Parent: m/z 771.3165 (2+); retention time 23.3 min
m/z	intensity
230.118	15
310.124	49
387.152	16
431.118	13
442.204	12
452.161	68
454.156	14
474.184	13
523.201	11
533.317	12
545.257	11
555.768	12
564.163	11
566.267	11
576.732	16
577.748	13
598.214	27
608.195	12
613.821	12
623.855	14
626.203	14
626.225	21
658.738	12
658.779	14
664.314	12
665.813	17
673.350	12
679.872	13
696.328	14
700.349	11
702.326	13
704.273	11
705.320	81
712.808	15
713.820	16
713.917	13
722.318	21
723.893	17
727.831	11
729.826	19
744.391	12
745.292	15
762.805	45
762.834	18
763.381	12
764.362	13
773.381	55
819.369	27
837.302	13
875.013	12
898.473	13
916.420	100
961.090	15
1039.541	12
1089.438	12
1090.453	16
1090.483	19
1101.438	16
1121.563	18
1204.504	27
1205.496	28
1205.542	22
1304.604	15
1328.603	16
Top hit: C(+71.04)YNC(+71.04)PNPTADC(+71.04)K
Assignment confidence: high, 85%
Chemical formula: C62H96N18O22S3; Theoretical neutral mass: 1540.6109 Da; Mass error: +4.9 ppm; Source protein: CD59 glycoprotein (CD59, P13987); Order not shown by the fragments: C1-Y2, P7-K12
Assignments: a_2 310.124, b_3 452.161, a_4 598.214, b_4-H2O 608.195, b_4 626.203, y_6 705.320, prec-NH3++ 762.805, y_7 819.369, b_6 837.302, y_8 916.420, y_9 1090.453, y_10 1204.504, y_10 isotope 1205.496

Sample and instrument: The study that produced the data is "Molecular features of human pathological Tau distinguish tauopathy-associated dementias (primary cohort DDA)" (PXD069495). This one is from Homo sapiens. Peptides were produced with trypsin as the protease. Instrument = timsTOF Pro.